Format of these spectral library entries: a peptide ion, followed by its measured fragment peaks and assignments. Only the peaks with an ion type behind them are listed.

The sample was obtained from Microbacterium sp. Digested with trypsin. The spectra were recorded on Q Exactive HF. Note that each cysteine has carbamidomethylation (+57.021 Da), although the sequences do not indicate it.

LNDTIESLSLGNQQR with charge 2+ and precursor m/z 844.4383
(175.119, 49) <y1> / (211.108, 14) <b2-NH3> / (217.082, 17) <internal DT> / (228.135, 46) <b2> / (313.114, 42) <internal NDT-H2O>
(331.125, 24) <internal NDT> / (426.198, 64) <b4-H2O> / (427.189, 36) <b4-NH3> / (444.209, 41) <b4> / (545.272, 13) <y4>
(602.299, 100) <y5> / (715.383, 37) <y6> / (802.414, 92) <y7> / (915.504, 44) <y8> / (1002.534, 81) <y9>
(1131.578, 88) <y10> / (1244.661, 19) <y11>
Posterior probability: 99%

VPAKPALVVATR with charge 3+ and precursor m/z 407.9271
(86.097, 100) <imm. L/I> / (112.087, 7) <imm. R-NH3> / (141.102, 13) <internal PA-CO> / (158.092, 11) <y1-NH3> / (169.097, 29) <internal PA>
(169.134, 11) <a2> / (175.120, 52) <y1> / (200.139, 14) <internal AK> / (259.141, 8) <y2-NH3> / (276.166, 7) <y2>
(297.192, 21) <internal PAK> / (347.204, 73) <y3> / (446.273, 89) <y4> / (545.343, 27) <y5> / (677.433, 24) <b7>
(826.512, 57) <y8>
Posterior probability: 99%

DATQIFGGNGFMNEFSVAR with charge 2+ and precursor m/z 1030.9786
(159.077, 37) <a2> / (175.119, 46) <y1> / (187.072, 76) <b2> / (212.104, 27) <internal TQ-H2O> / (230.114, 99) <internal TQ>
(246.156, 49) <y2> / (270.109, 77) <b3-H2O> / (288.118, 46) <b3> / (343.199, 16) <internal TQI> / (345.226, 17) <y3>
(398.167, 88) <b4-H2O> / (416.178, 68) <b4> / (432.258, 32) <y4> / (501.265, 13) <a5> / (511.253, 15) <b5-H2O>
(529.264, 37) <b5> / (579.325, 28) <y5> / (708.368, 13) <y6> / (822.405, 20) <y7> / (953.453, 35) <y8>
(1100.523, 13) <y9> / (1157.552, 31) <y10> / (1271.592, 15) <y11> / (1272.596, 22) <y11 13C> / (1328.607, 27) <y12>
(1368.615, 15) <y13-NH3> / (1369.618, 18) <y13-NH3 13C> / (1385.633, 100) <y13> / (1532.707, 92) <y14> / (1645.788, 19) <y15>
Posterior probability: 99%

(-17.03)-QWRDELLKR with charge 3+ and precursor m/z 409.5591
(86.097, 100) <imm. L/I> / (102.055, 8) <imm. E> / (175.119, 35) <y1> / (286.186, 7) <y2-NH3> / (303.214, 29) <y2>
(416.296, 34) <y3> / (529.384, 5) <y4> / (569.248, 19) <b4> / (698.292, 27) <b5>
Posterior probability: 99%

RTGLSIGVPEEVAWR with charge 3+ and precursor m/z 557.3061
(159.092, 32) <imm. W> / (175.119, 30) <y1> / (199.108, 38) <internal PE-CO> / (227.102, 38) <internal PE> / (241.133, 14) <b2-NH3>
(258.160, 40) <b2> / (344.171, 5) <y2-NH3> / (356.145, 21) <internal PEE> / (361.199, 5) <y2> / (432.235, 19) <y3>
(497.282, 7) <b5-H2O> / (515.292, 16) <b5> / (526.251, 5) <internal PEEVA> / (531.305, 18) <y4> / (628.377, 5) <b6>
(657.401, 7) <a7> / (660.344, 47) <y5> / (685.400, 100) <b7> / (756.473, 74) <a8> / (784.470, 36) <b8>
(789.389, 45) <y6> / (886.441, 92) <y7>
Posterior probability: 99%